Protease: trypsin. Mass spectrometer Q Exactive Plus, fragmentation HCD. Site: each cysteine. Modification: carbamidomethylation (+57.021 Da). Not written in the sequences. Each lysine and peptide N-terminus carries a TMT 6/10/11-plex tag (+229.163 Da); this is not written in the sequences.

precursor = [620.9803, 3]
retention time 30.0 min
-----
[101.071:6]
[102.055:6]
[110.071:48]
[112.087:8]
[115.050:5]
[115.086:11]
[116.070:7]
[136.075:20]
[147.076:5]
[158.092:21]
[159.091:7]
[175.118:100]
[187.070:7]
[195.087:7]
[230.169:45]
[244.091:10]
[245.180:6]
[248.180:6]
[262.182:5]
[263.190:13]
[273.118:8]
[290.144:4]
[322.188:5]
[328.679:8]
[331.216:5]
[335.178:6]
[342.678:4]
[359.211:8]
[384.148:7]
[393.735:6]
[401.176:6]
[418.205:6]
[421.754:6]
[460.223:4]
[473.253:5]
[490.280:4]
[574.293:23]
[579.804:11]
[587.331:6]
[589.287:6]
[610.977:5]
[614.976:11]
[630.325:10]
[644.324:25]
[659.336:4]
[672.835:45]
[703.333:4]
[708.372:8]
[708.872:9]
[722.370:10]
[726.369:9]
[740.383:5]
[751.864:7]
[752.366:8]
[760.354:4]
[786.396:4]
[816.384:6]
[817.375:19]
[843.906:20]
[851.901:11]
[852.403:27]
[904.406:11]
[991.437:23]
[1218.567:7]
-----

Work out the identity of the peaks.
175.118 y1, 290.144 y2, 418.205 y3, 574.293 y5, 703.333 y6, 760.354 y7, 817.375 y8, 904.406 y9, 991.437 y10, 1218.567 y13, 751.864 y16++, 359.211 b1, 473.253 b3, 322.188 b4++, 579.804 b11++, 644.324 b12++, 672.835 b13++, 722.370 b14++, 786.396 b15++, 843.906 b16++, 158.092 y1-NH3, 273.118 y2-NH3, 401.176 y3-NH3, 740.383 b6-NH3, 331.216 a1, 614.976 precursor-H2O+++, 115.050 GG internal, 187.070 GE internal, 244.091 QD internal, 101.071 imm. Q, 102.055 imm. E, 112.087 imm. R-NH3, 230.169 cleaved tag, 752.366 y16++ 13C

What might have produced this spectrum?
1. EGGR[+14.0157]GGISSGGEGVQDR (90%)

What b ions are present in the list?
b1, b3, b4, b11, b12, b13, b14, b15 and b16.

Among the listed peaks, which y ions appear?
y1, y2, y3, y5, y6, y7, y8, y9, y10, y13 and y16.